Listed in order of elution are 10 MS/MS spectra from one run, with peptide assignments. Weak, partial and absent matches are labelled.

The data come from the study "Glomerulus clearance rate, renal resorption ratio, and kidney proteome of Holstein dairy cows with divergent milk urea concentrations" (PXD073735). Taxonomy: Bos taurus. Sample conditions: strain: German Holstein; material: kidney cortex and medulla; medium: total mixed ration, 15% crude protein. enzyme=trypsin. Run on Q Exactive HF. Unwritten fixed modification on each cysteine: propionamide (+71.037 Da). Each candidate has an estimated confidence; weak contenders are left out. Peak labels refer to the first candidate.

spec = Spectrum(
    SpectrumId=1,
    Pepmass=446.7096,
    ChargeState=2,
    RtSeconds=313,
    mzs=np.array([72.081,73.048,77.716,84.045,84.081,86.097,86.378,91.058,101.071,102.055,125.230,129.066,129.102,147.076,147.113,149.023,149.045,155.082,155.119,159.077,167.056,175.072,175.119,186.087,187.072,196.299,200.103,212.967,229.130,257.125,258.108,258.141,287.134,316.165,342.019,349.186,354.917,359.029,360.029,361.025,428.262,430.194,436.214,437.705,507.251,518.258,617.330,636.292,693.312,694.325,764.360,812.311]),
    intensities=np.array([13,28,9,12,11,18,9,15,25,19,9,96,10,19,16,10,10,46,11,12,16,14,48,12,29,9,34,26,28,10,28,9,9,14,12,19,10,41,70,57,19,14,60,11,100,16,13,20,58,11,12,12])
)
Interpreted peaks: y1 +R (175.119), y3 +SS (349.186), y4 +S (436.214), y5 +A (507.251), y6 +E (636.292), y7 +G (693.312), y8 +A (764.360), b2 +AG (129.066), b3 +A (200.103), b4 +G (257.125), a2 (101.071), a4 (229.130), prec-H2O(2+) (437.705), internal GAG (186.087), internal AGE (258.108), immonium E-H2O (84.045), immonium E (102.055)
Peptide call: AGAGEASSSR
Match confidence: 0.99
Mass error: +0.0 ppm
Cleavages seen: 7 of 9
Order not fixed by the main ion series: A1-G2

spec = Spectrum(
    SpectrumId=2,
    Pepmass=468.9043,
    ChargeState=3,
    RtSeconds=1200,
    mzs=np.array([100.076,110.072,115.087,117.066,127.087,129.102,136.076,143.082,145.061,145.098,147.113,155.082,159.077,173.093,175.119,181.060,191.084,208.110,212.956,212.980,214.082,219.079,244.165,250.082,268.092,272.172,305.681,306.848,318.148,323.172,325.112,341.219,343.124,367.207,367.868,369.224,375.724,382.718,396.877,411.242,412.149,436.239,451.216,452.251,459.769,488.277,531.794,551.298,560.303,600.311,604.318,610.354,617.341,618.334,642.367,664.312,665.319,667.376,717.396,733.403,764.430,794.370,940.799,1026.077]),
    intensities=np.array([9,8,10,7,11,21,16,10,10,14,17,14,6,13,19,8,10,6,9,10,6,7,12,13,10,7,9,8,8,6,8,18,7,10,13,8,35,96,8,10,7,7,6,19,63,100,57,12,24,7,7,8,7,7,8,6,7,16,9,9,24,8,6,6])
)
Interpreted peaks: y1 +R (175.119), y2 +P (272.172), y3 +P (369.224), y6(2+) +PQR (375.724), y7(2+) +A (411.242), y8(2+) +P (459.769), y9(2+) +G (488.277), y10(2+) +S (531.794), y11(2+) +G (560.303), b4 (343.124), y6-NH3 (733.403), y6-NH3(2+) (367.207), y11-H2O(2+) (551.298), b2-H2O (181.060), b3-H2O (268.092), b4-H2O (325.112), b5-H2O (412.149), internal SG-CO (117.066), internal GP-CO (127.087), internal SG (145.061), internal GP (155.082), internal GPAP (323.172)
Peptide call: [Gln->pyro-Glu]-QSSGSGPAPQRPPR
Match confidence: 0.99
Mass error: +0.4 ppm
Cleavages seen: 9 of 13
Order not fixed by the main ion series: Q1-S3, P9-R11

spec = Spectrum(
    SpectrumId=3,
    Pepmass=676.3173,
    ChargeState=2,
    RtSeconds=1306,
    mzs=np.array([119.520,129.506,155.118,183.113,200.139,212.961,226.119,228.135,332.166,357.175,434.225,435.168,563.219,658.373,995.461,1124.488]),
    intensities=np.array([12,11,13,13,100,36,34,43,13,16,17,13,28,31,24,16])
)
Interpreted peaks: y9 (995.461), y10 +E (1124.488), b2 +QV (228.135), b3 +E (357.175), a2 (200.139)
Peptide call: QVEGEASCSSRK
Match confidence: 0.60

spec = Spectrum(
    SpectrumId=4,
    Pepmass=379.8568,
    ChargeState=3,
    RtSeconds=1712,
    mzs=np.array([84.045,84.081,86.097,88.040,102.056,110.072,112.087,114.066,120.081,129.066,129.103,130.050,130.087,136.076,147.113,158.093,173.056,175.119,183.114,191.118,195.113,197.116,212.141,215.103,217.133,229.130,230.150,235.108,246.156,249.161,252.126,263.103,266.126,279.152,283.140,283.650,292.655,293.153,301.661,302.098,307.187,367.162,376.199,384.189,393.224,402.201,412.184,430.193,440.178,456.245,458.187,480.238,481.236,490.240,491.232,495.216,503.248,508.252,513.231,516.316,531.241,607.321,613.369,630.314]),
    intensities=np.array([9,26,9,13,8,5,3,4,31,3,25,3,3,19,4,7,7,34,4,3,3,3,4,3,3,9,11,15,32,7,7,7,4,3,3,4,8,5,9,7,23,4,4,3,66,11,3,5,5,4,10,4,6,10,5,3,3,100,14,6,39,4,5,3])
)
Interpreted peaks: y1 +R (175.119), y2 +A (246.156), y3 +F (393.224), y3(2+) (197.116), y4 +D (508.252), y5 +V (607.321), b2 +TK (230.150), b4 +GD (402.201), b5 +E (531.241), b5(2+) (266.126), b6 +V (630.314), y1-NH3 (158.093), y2-NH3 (229.130), y3-NH3 (376.199), y4-H2O (490.240), b2-H2O (212.141), b4-H2O (384.189), b5-H2O (513.231), a5 (503.248), internal GD (173.056), internal VD (215.103), internal DF-CO (235.108), internal DF (263.103), internal GDE (302.098), internal KGDE (430.193), immonium E-H2O (84.045), immonium K-NH3 (84.081), immonium D (88.040), immonium E (102.056), immonium R-NH3 (112.087), immonium F (120.081)
Peptide call: TKGDEVDFAR
Match confidence: 0.98
Mass error: +2.1 ppm
Cleavages seen: 7 of 9
Order not fixed by the main ion series: T1-K2, G3-D4

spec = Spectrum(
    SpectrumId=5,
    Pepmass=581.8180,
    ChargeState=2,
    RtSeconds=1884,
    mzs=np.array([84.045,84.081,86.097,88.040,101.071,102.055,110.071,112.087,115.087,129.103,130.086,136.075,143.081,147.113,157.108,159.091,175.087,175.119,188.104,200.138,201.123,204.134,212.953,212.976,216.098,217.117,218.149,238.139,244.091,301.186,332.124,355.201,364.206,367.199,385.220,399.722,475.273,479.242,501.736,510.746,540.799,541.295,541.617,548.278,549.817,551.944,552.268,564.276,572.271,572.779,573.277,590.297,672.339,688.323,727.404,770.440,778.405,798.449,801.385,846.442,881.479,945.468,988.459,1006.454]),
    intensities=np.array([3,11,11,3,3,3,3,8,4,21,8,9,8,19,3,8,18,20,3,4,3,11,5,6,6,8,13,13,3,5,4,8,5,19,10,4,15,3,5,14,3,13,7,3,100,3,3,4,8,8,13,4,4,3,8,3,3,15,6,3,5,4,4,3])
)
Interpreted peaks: y1 +K (147.113), y2 +A (218.149), y8 (778.405), b3 +RLD (385.220), b7 (727.404), b7(2+) (364.206), b8 +A (798.449), b8(2+) (399.722), b9 +M[Oxidation] (945.468), y1-H2O (129.103), y1-NH3 (130.086), y2-H2O (200.138), y2-NH3 (201.123), y3-CH4SO (301.186), y6-H2O (590.297), b7-H2O(2+) (355.201), b9-CH4SO (881.479), prec-CH4SO(2+) (549.817), immonium K-NH3 (84.081), immonium L/I (86.097), immonium D (88.040), immonium R-NH3 (112.087)
Peptide call: RLDVATAAM[Oxidation]AK
Match confidence: 0.98
Mass error: +3.3 ppm
Cleavages seen: 5 of 10
Order not fixed by the main ion series: R1-D3, V4-A7

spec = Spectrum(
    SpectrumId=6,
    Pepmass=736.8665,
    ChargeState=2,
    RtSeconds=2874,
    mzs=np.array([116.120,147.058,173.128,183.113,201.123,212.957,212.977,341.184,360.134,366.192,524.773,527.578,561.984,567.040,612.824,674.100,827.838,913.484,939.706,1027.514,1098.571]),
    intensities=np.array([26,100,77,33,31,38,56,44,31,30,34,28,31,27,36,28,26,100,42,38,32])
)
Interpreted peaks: y8 (913.484), y9 +N (1027.514), y10 +A (1098.571), b2 +SI (201.123), b2-H2O (183.113), a2 (173.128), internal CAN (360.134)
Peptide call: SICANPGQAWVQK
Match confidence: 0.90
Mass error: -3.9 ppm
Cleavages seen: 4 of 12
Order not fixed by the main ion series: S1-I2, P6-K13

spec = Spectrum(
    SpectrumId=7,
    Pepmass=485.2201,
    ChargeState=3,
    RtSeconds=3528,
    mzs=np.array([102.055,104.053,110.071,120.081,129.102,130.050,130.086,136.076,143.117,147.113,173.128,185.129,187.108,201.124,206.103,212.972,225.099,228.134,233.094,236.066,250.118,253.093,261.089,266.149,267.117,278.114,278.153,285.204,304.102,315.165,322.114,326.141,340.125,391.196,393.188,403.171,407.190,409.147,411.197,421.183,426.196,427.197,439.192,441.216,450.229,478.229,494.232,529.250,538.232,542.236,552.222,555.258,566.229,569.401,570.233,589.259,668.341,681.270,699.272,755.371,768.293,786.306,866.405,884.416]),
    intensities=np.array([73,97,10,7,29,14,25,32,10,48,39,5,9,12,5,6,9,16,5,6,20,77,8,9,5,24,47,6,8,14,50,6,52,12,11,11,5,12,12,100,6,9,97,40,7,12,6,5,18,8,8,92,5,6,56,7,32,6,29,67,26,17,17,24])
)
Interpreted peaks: y1 +K (147.113), y2 +M (278.153), y3 +Y (441.216), y4 +N (555.258), y5 +L (668.341), y6 +S (755.371), y7 +E (884.416), b2 +DH (253.093), b3 +S (340.125), b4 +V (439.192), b5 +M (570.233), b6 +E (699.272), b7 +S (786.306), y1-H2O (129.102), y1-NH3 (130.086), y4-NH3 (538.232), y7-H2O (866.405), b3-H2O (322.114), b4-H2O (421.183), b5-H2O (552.222), b6-H2O (681.270), b7-H2O (768.293), a2 (225.099), a4 (411.197), a5 (542.236), internal SL-CO (173.128), internal SV (187.108), internal SL (201.124), internal LN (228.134), internal ME-CO (233.094), internal NY-CO (250.118), internal ME (261.089), internal NY (278.114), internal SLN (315.165), internal LNY (391.196), internal SLNY (478.229), immonium E (102.055), immonium M (104.053), immonium H (110.071), immonium Y (136.076)
Peptide call: DHSVMESLNYMK
Match confidence: 0.99
Mass error: +0.5 ppm
Cleavages seen: 10 of 11
Order not fixed by the main ion series: D1-H2

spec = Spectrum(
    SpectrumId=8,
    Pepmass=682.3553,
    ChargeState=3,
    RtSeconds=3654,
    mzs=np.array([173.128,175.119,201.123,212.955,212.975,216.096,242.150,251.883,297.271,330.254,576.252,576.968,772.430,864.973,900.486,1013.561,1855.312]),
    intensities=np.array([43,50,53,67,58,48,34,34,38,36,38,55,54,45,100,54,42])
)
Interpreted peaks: y1 +R (175.119), y6 (772.430), y7 +Q (900.486), y8 +L (1013.561), b5 (576.252)
Peptide call: QQM[Oxidation]TALQSQLQQVQLER
Match confidence: 0.90
Mass error: +3.4 ppm
Cleavages seen: 5 of 16
Order not fixed by the main ion series: Q1-A5, L6-Q9, Q12-E16

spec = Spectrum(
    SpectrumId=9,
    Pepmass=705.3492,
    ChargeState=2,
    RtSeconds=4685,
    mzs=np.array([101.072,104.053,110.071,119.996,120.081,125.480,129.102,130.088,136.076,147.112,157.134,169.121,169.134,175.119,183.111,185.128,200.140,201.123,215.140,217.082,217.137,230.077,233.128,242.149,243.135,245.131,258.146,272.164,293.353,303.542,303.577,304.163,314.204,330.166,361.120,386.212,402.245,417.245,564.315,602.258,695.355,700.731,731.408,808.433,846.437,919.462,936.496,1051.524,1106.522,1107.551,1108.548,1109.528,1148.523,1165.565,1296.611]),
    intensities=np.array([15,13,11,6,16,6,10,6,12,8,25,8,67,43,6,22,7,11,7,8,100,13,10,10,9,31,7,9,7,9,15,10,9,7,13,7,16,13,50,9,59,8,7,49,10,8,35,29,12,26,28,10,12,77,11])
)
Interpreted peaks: y1 +R (175.119), y2 +E (304.163), y3 +L (417.245), y4 +F (564.315), y5 +M (695.355), y6 +L (808.433), y7 +Q (936.496), y8 +D (1051.524), y9 +N (1165.565), y10 +M (1296.611), b2 +IM (245.131), b5 +NDQ (602.258), b9 (1106.522), y7-NH3 (919.462), y9-NH3 (1148.523), a2 (217.137), internal LE-CO (215.140), internal ND (230.077), internal QL (242.149), internal LE (243.135), internal MND (361.120), immonium Q (101.072), immonium M (104.053), immonium F (120.081)
Peptide call: IMNDQLMFLER
Match confidence: 0.99
Mass error: -0.3 ppm
Cleavages seen: 10 of 10
Order not fixed by the main ion series: none

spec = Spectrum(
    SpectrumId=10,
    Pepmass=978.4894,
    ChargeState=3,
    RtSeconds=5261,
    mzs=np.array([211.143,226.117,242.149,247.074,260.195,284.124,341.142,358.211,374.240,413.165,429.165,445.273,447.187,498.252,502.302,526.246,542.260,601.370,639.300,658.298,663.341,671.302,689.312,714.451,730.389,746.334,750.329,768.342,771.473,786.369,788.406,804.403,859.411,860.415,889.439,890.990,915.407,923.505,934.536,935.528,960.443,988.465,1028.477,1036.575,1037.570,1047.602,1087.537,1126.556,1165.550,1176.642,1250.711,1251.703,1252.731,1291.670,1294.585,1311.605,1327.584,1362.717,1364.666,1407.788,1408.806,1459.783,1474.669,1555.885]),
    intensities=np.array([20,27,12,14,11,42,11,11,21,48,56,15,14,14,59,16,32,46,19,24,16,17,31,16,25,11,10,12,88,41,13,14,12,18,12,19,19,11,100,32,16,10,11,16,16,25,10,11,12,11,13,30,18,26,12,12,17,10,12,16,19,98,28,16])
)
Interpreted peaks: y2 +LK (260.195), y3 +N (374.240), y4 +A (445.273), y5 +G (502.302), y6 +V (601.370), y7 +I (714.451), y8 +G (771.473), y9 +Y (934.536), y10 +L (1047.602), y11 +E (1176.642), y12 +D (1291.670), y13 +A (1362.717), y14 +P (1459.783), y14(2+) (730.389), b2 +MD (247.074), b4 +VT (447.187), b6 +IE (689.312), b7 +P (786.369), b12 (1327.584), b13 +F (1474.669), b5-H2O (542.260), b6-H2O (671.302), b7-H2O (768.342), internal PL (211.143), internal PAD (284.124), internal PLF (358.211), internal PADE (413.165), internal PADEL (526.246)
Peptide call: MDVTIEPSEDPLFPADELYGIVGANLK
Match confidence: 0.99
Mass error: +1.6 ppm
Cleavages seen: 18 of 26
Order not fixed by the main ion series: M1-D2, V3-T4, I5-E6, S8-L12, L26-K27